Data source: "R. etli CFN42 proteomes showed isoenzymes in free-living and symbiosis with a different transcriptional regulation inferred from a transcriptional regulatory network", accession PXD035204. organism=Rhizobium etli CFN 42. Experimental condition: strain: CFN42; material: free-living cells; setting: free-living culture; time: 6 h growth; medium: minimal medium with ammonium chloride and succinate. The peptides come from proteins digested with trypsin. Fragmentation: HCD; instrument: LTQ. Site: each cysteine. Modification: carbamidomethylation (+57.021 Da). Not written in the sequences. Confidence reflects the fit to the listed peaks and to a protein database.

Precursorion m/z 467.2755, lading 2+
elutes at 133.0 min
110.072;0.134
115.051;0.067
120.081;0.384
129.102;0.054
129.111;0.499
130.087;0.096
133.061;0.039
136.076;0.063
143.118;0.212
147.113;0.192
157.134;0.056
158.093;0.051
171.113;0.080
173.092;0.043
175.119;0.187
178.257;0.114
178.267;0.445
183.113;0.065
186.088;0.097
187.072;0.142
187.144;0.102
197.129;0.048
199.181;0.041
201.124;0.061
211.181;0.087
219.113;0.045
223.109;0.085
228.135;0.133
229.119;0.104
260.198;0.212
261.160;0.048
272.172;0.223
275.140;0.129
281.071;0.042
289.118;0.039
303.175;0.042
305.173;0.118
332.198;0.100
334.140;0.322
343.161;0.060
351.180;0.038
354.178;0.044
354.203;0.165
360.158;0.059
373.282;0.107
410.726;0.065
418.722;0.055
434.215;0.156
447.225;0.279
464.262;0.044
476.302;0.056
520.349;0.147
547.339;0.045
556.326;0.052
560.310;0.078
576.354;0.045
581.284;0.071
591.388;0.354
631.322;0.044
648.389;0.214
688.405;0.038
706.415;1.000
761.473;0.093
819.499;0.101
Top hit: GGLDAFLIK
Probability correct: 50%
Other contenders: GGLDAFLLK (confidence 50%)
These differ only by I and L, which have the same mass.
Precursor neutral mass: 932.536 Da
Peaks accounted for, taking the likeliest candidate:
mz,ion
115.051,b2+
120.081,F immonium
129.102,y1-H2O+
130.087,y1-NH3+
147.113,y1+
228.135,b3+
260.198,y2+
332.198,int AFL
334.140,int DAF
343.161,b4+
373.282,y3+
447.225,int LDAF
520.349,y4+
591.388,y5+
688.405,y6-H2O+
706.415,y6+
819.499,y7+